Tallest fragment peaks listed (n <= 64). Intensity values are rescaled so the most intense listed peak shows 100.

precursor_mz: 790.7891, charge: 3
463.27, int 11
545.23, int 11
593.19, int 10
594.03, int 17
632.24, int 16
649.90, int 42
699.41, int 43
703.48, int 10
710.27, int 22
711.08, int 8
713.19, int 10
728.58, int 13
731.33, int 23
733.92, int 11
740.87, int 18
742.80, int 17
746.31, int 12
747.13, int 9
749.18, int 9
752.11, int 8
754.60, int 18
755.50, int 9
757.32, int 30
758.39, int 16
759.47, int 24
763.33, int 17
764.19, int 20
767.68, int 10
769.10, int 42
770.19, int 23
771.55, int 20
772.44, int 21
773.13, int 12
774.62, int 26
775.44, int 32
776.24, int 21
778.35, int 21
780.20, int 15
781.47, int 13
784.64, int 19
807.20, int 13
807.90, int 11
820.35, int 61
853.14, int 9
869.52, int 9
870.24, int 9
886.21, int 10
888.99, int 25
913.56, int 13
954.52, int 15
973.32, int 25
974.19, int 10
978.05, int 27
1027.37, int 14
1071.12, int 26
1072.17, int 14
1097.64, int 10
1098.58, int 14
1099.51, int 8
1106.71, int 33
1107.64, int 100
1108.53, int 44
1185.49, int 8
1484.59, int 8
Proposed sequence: (+229.16)-SVESVPK(+229.16)LVSEYMSK(+229.16)
ID confidence: strong
Calculated monoisotopic mass: 2369.3485 Da
Intensity explained: 37%
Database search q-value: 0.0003
Source protein: Alcohol dehydrogenase class-3 (ADH5, P11766)
Species: Homo sapiens
Observed mass: 2369.345 Da
Residues whose order the peaks leave open: P6-K7, S14-K15
Explained peaks: {"y2": 463.27, "y4": 757.32, "y5": 886.21, "y6": 973.32, "y8": 1185.49, "y10++": 820.35, "y11++": 870.24, "y12++": 913.56, "y13++": 978.05, "y14++": 1027.37, "b3": 545.23, "b4": 632.24, "b5": 731.33, "b8++": 649.90, "b9++": 699.41, "b10++": 742.80, "b11++": 807.90, "b12++": 888.99, "b13++": 954.52, "b10-H2O++": 733.92, "y8++ or b7++": 593.19, "y4 M+1": 758.39, "y6 M+1": 974.19}

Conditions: Derived from Homo sapiens. Recorded for this sample: material: cultured cells (cell lysate); medium: RPMI with 10% FBS. The digesting enzyme was trypsin. MS2 spectra: CID, acquired on Orbitrap Fusion Lumos. Fragment tolerance: 0.5 m/z.